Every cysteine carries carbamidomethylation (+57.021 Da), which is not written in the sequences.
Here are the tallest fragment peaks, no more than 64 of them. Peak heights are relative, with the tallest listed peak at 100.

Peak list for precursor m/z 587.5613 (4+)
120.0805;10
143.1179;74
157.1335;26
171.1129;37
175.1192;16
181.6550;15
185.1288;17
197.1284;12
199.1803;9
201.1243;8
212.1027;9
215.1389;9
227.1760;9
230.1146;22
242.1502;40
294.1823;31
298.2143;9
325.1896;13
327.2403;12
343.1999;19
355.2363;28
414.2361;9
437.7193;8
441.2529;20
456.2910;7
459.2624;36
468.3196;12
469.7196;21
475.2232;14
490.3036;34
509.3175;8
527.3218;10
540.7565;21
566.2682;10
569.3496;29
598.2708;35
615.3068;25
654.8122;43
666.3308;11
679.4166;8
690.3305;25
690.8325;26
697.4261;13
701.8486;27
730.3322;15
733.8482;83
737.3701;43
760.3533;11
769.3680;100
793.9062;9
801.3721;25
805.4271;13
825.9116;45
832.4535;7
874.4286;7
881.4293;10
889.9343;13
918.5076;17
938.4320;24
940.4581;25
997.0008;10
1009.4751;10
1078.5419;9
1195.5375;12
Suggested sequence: AVAIITQIASALDAAHADGVM(+15.99)HR
Conf.: near certain
Molecular formula: C100H167N31O32S
Calculated monoisotopic mass: 2346.2114 Da
Explained intensity: 80%
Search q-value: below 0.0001
Stretches of unproven order: A1-V2, G19-V20, M21-H22
Peak identities:
* 175.1192 = y1
* 230.1146 = y3^2+
* 615.3068 = y5
* 730.3322 = y6
* 801.3721 = y7
* 938.4320 = y8
* 469.7196 = y8^2+
* 1009.4751 = y9
* 540.7565 = y10^2+
* 1195.5375 = y11
* 598.2708 = y11^2+
* 654.8122 = y12^2+
* 690.3305 = y13^2+
* 733.8482 = y14^2+
* 769.3680 = y15^2+
* 825.9116 = y16^2+
* 889.9343 = y17^2+
* 940.4581 = y18^2+
* 997.0008 = y19^2+
* 171.1129 = b2
* 242.1502 = b3
* 355.2363 = b4
* 468.3196 = b5
* 697.4261 = b7
* 666.3308 = y6-CH4SO
* 737.3701 = y7-CH4SO
* 874.4286 = y8-CH4SO
* 437.7193 = y8-CH4SO^2+
* 566.2682 = y11-CH4SO^2+
* 701.8486 = y14-CH4SO^2+
* 760.3533 = y15-H2O^2+
* 793.9062 = y16-CH4SO^2+
* 881.4293 = y17-NH3^2+
* 679.4166 = b7-H2O
* 1078.5419 = b22-NH3^2+
* 143.1179 = a2
* 327.2403 = a4
* 157.1335 = int. AI-CO
* 185.1288 = int. AI
* 197.1284 = int. IT-H2O
* 199.1803 = int. II-CO
* 215.1389 = int. IT
* 227.1760 = int. II
* 298.2143 = int. AII
* 325.1896 = int. ITQ-H2O
* 343.1999 = int. ITQ
* 414.2361 = int. TQIA
* 690.8325 = y13^2+ M+1

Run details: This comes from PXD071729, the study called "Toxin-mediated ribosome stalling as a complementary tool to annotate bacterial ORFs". Taxon: Mycobacterium tuberculosis H37Rv. The peptides come from proteins digested with trypsin. Instrument | Orbitrap Eclipse.